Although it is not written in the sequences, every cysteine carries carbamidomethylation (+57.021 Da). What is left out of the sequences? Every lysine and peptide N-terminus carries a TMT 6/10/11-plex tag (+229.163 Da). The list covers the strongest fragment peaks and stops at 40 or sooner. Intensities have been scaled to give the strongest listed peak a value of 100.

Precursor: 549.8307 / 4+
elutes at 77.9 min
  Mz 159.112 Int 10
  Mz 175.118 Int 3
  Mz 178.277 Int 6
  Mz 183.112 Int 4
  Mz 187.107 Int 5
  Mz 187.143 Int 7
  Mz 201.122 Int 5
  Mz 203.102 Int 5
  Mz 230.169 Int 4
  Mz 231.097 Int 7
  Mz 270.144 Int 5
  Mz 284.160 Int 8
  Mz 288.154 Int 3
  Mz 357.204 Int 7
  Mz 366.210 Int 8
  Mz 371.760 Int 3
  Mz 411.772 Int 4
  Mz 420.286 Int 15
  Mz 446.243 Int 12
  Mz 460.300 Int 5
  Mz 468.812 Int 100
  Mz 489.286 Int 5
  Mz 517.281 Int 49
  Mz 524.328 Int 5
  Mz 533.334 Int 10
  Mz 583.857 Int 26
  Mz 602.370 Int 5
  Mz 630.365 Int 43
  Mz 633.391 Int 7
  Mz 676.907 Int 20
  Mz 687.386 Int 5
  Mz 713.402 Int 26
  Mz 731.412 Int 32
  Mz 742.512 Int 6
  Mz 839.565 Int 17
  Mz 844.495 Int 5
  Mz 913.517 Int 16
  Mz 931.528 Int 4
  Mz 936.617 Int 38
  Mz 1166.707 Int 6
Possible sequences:
  SEAITLSVTEPPPKIR	0.99
Chemical formula: C93[13C]8H172N22[15N]2O29 | Precursor error: +0.3 ppm | Protein: Fc receptor like 2 (LOC490399, A0A8C0YZN7) | Position in protein: 421-436
Explained peaks: int. SV-CO 159.112, y1 175.118, int. LS-H2O 183.112, int. SV 187.107, int. LS 201.122, int. TE-CO 203.102, tag ion 230.169, int. TE 231.097, int. SVT-H2O 270.144, int. SVT 288.154, y4²⁺ 371.760, y5-NH3²⁺ 411.772, y5²⁺ 420.286, b2 446.243, y6-NH3²⁺ 460.300, y6²⁺ 468.812, a3 489.286, b3 517.281, y7-H2O²⁺ 524.328, y7²⁺ 533.334, y8²⁺ 583.857, a4 602.370, b4 630.365, y9²⁺ 633.391, y10²⁺ 676.907, b5-H2O 713.402, b5 731.412, y4 742.512, y5 839.565, b6 844.495, b7-H2O 913.517, b7 931.528, y6 936.617, y8 1166.707

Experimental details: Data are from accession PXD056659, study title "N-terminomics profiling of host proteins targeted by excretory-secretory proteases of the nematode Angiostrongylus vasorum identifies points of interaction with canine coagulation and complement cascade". The study's record names Canis lupus familiaris and Angiostrongylus vasorum. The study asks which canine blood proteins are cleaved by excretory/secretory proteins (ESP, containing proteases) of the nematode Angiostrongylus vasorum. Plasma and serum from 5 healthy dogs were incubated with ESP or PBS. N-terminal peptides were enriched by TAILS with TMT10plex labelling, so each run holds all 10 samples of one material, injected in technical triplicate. Sample conditions: material: serum; health: healthy; tmt channels: Angiostrongylus vasorum ESP-treated and PBS control, 5 dogs each; extract: post-polymer N-terminal peptides (TAILS). Cleavage enzyme: trypsin. These are HCD spectra acquired on Orbitrap Fusion Lumos.